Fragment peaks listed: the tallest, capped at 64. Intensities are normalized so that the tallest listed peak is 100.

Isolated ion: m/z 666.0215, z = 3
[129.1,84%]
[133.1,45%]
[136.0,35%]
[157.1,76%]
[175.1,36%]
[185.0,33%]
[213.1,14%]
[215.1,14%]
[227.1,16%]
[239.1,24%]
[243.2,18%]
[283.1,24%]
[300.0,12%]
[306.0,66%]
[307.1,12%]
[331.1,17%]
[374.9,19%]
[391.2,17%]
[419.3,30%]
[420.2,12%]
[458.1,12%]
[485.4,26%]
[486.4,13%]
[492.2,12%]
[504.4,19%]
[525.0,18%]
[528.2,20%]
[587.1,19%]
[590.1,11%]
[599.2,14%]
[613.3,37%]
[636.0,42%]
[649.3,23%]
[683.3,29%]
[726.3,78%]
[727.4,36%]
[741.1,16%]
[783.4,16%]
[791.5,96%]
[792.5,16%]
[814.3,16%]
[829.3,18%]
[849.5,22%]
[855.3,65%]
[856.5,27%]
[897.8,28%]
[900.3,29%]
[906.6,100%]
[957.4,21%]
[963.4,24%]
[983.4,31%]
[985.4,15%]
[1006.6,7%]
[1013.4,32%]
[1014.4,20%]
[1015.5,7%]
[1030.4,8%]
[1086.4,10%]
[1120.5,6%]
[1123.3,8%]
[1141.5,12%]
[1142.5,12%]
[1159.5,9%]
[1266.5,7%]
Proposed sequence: ALDDIRESIKELQFYR (confident, 99%)
PTMs: none; Monoisotopic mass: 1995.0425 Da; Error: +0.1 ppm; Bonds covered: 12 of 15; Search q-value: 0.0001; Neutral mass: 1995.043 Da; Residues whose order the peaks leave open: R6-S8, F14-Y15
Matched peaks:
m/z 175.1: y1
m/z 243.2: y3^2+
m/z 613.3: y4
m/z 726.3: y5
m/z 855.3: y6
m/z 983.4: y7
m/z 492.2: y7^2+
m/z 791.5: y12^2+
m/z 906.6: y14^2+
m/z 963.4: y15^2+
m/z 185.0: b2
m/z 300.0: b3
m/z 528.2: b5
m/z 900.3: b8
m/z 1013.4: b9
m/z 1141.5: b10
m/z 636.0: b11^2+
m/z 683.3: b12-18^2+
m/z 157.1: a2 or y1-18
m/z 136.0: imm(Y)
m/z 727.4: y5 isotope
m/z 856.5: y6 isotope
m/z 1014.4: b9 isotope

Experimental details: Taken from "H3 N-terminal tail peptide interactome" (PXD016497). The sample derives from Xenopus laevis. Sample details: material: egg extract; extract: biotinylated H3.3 N-terminal tail peptide pull-down, streptavidin beads. The protease used was trypsin. Measured on Orbitrap Fusion (HCD). The fragment scans are low resolution (about ±0.5 m/z).